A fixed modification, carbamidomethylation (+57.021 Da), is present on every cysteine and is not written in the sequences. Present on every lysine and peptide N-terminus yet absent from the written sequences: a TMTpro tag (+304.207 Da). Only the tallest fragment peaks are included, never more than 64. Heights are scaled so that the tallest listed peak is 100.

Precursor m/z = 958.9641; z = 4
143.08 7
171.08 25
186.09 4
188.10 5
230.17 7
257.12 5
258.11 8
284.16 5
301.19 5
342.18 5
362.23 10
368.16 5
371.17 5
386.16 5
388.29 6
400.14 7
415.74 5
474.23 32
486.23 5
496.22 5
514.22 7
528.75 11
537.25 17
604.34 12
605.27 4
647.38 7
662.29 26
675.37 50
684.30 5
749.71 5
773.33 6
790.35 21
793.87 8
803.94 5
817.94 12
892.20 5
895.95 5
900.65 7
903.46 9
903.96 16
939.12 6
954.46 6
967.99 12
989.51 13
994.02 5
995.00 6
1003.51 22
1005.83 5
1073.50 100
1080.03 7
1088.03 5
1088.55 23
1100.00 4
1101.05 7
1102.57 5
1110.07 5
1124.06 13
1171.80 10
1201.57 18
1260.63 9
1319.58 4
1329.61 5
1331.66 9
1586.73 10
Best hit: GANGAP[Oxidation]GNDGAKGDAGAP[Oxidation]GAP[Oxidation]GSQGAP[Oxidation]GLQGMP[Oxidation]GER - 0.35
Precursor neutral mass: 3831.827 Da
Peaks accounted for:
143.08 7 int(P[Oxidation]G-CO)
171.08 25 int(P[Oxidation]G)
186.09 4 int(AN)
188.10 5 unassigned
230.17 7 unassigned
257.12 5 int(QGA)
258.11 8 int(P[Oxidation]GS)
284.16 5 int(P[Oxidation]GL)
301.19 5 unassigned
342.18 5 unassigned
362.23 10 b1
368.16 5 unassigned
371.17 5 unassigned
386.16 5 int(P[Oxidation]GSQ)
388.29 6 unassigned
400.14 7 int(P[Oxidation]GND)
415.74 5 unassigned
474.23 32 y4
486.23 5 unassigned
496.22 5 unassigned
514.22 7 int(P[Oxidation]GSQGA)
528.75 11 y10-NH3(2+)
537.25 17 y10(2+)
604.34 12 b4
605.27 4 y5
647.38 7 a5
662.29 26 y6
675.37 50 b5
684.30 5 unassigned
749.71 5 unassigned
773.33 6 y7-NH3
790.35 21 y7
793.87 8 y16(2+)
803.94 5 unassigned
817.94 12 b12(2+)
892.20 5 unassigned
895.95 5 unassigned
900.65 7 unassigned
903.46 9 unassigned
903.96 16 b14(2+)
939.12 6 unassigned
954.46 6 parent-H2O(4+)
967.99 12 b16(2+)
989.51 13 unassigned
994.02 5 unassigned
995.00 6 b17-NH3(2+)
1003.51 22 b17(2+)
1005.83 5 unassigned
1073.50 100 y10
1080.03 7 b19-NH3(2+)
1088.03 5 unassigned
1088.55 23 b19(2+)
1100.00 4 y24(2+)
1101.05 7 unassigned
1102.57 5 unassigned
1110.07 5 unassigned
1124.06 13 b20(2+)
1171.80 10 unassigned
1201.57 18 y12
1260.63 9 unassigned
1319.58 4 unassigned
1329.61 5 y13
1331.66 9 unassigned
1586.73 10 y16

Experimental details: Material from Homo sapiens was analysed. Experimental condition: run type: fraction series; material: spinal cord tissue; extract: high-pH reversed-phase peptide fraction; fraction: 58. Digestion was done with trypsin. Acquisition: HCD on Orbitrap Astral.